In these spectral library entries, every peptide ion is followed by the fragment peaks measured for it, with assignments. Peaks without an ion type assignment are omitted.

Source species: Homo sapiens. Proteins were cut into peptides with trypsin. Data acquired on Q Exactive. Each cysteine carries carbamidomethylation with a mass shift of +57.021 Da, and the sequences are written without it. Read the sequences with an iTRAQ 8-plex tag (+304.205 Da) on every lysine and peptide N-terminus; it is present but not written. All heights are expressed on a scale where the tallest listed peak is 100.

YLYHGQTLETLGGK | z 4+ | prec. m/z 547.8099
101.071 9 Q immonium
102.055 13 E immonium
110.072 100 H immonium
136.076 41 Y immonium
305.209 30 intact tag
440.278 8 a1
441.240 12 b4^2+
451.315 72 y1
468.272 17 b1
469.752 11 b5^2+
508.336 16 y2
533.784 22 b6^2+
565.358 53 y3
575.301 46 b7-H2O^2+
581.359 17 b2
584.304 18 b7^2+
705.370 10 b9^2+
744.420 20 b3
746.892 7 b10-H2O^2+
Confidence: secure, 99%

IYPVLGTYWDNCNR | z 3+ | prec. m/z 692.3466
133.043 9 C(cam) immonium
136.076 99 Y immonium
159.092 38 W immonium
175.119 28 y1
390.299 13 a1
418.294 87 b1
553.365 15 a2
563.234 39 y4
581.358 100 b2
678.264 27 y5
678.414 11 b3
777.482 34 b4
864.341 31 y6
1027.405 9 y7
Confidence: secure, 99%

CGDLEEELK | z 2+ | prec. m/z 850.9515
102.055 10 E immonium
437.246 15 a1
451.315 80 y1
465.241 35 b1
522.265 11 b2
564.399 25 y2
637.289 100 b3
693.451 12 y3
722.379 8 a4
750.373 29 b4
804.463 6 y4-H2O
822.483 11 y4
879.410 33 b5
951.539 8 y5
1008.457 21 b6
1064.613 10 y6
1119.481 7 b7-H2O
1137.501 28 b7
1236.650 9 y8
1250.587 15 b8
Confidence: secure, 99%